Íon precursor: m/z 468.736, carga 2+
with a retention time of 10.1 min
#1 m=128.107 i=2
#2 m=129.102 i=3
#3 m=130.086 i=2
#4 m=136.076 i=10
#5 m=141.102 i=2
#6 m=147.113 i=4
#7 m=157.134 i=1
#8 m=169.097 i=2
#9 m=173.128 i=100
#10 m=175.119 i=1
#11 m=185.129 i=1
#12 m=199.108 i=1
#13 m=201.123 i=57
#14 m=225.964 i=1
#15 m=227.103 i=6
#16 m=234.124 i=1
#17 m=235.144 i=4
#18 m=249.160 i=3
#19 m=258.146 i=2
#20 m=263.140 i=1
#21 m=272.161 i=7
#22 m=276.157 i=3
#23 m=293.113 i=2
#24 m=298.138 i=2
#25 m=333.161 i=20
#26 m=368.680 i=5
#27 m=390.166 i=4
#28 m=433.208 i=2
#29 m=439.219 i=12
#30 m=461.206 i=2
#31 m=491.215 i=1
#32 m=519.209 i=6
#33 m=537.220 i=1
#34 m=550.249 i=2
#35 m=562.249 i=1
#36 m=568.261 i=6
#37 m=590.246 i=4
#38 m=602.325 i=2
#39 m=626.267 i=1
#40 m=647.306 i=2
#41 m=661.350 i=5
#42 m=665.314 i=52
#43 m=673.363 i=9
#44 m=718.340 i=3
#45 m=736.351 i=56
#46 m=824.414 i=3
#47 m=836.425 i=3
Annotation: y1 = 147.113 | y2 = 276.157 | y3 = 439.219 | y4 = 568.261 | y5 = 665.314 | y5^2+ = 333.161 | y6 = 736.351 | y6^2+ = 368.680 | b2 = 201.123 | b3 = 272.161 | y1-H2O = 129.102 | y1-NH3 = 130.086 | y2-H2O = 258.146 | y4-H2O = 550.249 | y5-H2O = 647.306 | y6-H2O = 718.340 | a2 = 173.128 | AP-CO internal = 141.102 | LA-CO internal = 157.134 | AP internal = 169.097 | LA internal = 185.129 | PE-CO internal = 199.108 | PE internal = 227.103 | EY internal = 293.113 | APE internal = 298.138 | PEY internal = 390.166 | APEY internal = 461.206 | PEYE internal = 519.209 | imm(Y) = 136.076
Top candidate: SLAPEYEK [99%]
Mods: none
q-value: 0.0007
Residues whose order the peaks leave open: S1-L2

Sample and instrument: The sample originates from Scophthalmus maximus. Liver homogenised in sucrose buffer, lipid droplets purified by ultracentrifugation and washing, proteins extracted; 4D label-free LC-MS/MS on Q Exactive HF. Enzyme: trypsin. Measured on Q Exactive HF (HCD).